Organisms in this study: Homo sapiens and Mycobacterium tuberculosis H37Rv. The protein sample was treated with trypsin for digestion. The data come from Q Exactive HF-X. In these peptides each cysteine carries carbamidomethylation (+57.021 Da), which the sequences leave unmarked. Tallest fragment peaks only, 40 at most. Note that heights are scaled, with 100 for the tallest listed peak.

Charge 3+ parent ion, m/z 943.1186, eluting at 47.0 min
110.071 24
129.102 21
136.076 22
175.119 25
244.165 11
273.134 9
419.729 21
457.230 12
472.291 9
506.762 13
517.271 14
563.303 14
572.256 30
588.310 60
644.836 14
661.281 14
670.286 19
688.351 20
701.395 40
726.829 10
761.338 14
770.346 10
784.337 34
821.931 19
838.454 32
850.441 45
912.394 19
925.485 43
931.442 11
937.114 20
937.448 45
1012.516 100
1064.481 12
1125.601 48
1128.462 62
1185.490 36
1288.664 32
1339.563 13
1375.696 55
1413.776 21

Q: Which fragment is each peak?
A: y_1 175.119; y_4 517.271; y_5 588.310; y_6 701.395; y_7 838.454; y_7++ 419.729; y_8 925.485; y_9 1012.516; y_9++ 506.762; y_10 1125.601; y_10++ 563.303; y_11 1288.664; y_11++ 644.836; y_12 1375.696; y_12++ 688.351; y_15++ 821.931; y_16++ 850.441; b_3 457.230; b_4 572.256; b_6 784.337; b_7 912.394; b_9 1128.462; b_10 1185.490; b_12 1339.563; b_12++ 670.286; b_13++ 726.829; b_14++ 770.346; b_12-H2O++ 661.281; b_14-H2O++ 761.338; a_2 273.134; prec-H2O+++ 937.114; prec-NH3+++ 937.448; imm H 110.071; imm Y 136.076

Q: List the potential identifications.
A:
* NWRDPDQTDGPGLSYLSSHIANVER: firm

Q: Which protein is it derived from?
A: Gelsolin (GSN, Q3SX14, Bos taurus), residues 344 to 368.

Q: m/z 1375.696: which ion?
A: mz=1375.696; ion=y_12; description=the last 12 residues (SYLSSHIANVER), charge 1+

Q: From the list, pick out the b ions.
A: b3, b4, b6, b7, b9, b10, b12, b13 and b14.